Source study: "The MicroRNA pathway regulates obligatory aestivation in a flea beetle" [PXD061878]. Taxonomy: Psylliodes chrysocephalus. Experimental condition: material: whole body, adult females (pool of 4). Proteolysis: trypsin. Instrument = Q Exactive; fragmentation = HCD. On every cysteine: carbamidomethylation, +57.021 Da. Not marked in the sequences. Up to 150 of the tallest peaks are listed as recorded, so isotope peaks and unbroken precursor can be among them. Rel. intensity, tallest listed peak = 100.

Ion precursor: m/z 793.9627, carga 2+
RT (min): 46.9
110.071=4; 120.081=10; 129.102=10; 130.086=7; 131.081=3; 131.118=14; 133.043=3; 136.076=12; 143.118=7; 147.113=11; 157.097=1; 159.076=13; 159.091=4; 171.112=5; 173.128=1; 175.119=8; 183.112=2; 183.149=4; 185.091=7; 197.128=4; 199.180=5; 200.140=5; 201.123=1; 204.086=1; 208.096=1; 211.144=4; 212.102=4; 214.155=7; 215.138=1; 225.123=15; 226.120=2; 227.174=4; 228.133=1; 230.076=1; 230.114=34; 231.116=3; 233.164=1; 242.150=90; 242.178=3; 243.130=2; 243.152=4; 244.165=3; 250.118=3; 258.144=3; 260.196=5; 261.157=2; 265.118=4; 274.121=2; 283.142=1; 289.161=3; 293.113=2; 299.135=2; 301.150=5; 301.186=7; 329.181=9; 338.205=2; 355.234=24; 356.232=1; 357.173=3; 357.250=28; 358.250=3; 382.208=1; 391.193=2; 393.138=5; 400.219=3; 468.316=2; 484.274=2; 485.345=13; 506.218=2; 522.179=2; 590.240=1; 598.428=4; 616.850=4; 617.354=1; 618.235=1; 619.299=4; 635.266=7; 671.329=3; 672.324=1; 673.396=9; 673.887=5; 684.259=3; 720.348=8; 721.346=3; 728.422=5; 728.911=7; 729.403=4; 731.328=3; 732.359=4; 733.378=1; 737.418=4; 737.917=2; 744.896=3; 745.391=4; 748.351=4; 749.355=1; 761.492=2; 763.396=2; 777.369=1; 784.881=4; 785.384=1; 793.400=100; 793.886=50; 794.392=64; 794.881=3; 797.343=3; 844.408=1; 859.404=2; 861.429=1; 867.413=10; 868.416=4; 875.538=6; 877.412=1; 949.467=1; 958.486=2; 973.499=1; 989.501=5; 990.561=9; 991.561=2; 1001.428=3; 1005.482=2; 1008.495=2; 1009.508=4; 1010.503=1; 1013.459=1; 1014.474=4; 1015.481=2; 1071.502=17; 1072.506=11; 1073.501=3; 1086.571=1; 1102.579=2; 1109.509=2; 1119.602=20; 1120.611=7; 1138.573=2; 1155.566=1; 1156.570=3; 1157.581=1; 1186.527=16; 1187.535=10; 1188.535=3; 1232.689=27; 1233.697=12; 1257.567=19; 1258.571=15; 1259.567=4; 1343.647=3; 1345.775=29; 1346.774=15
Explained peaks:
147.113	y1
260.196	y2
357.250	y3
485.345	y4
598.428	y5
761.492	y6
875.538	y7
990.561	y8
1119.602	y9
1232.689	y10
616.850	y10 2+
1345.775	y11
673.396	y11 2+
737.418	y12 2+
242.150	b2
355.234	b3
468.316	b4
989.501	b8
1102.579	b9
129.102	y1-H2O
130.086	y1-NH3
728.911	y12-NH3 2+
225.123	b2-NH3
338.205	b3-NH3
214.155	a2
183.149	internal-PL-CO
199.180	internal-IL-CO
211.144	internal-PL
227.174	internal-IL
230.076	internal-DN
393.138	internal-DNY
484.274	internal-QILE
136.076	immonium Y
243.152	b2 isotope
358.250	y3 isotope
617.354	y10 2+ isotope
737.917	y12 2+ isotope
991.561	y8 isotope
1120.611	y9 isotope
1233.697	y10 isotope
1346.774	y11 isotope
Proposed peptides:
1. IQILEDNYLKPLK, almost certain, 99%
PTMs: none; Monoisotopic mass: 1585.9079 Da; Mass error: +1.8 ppm; Matched intensity: 39%; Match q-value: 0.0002; Taxon: Psylliodes chrysocephalus; Order not fixed by the main ion series: none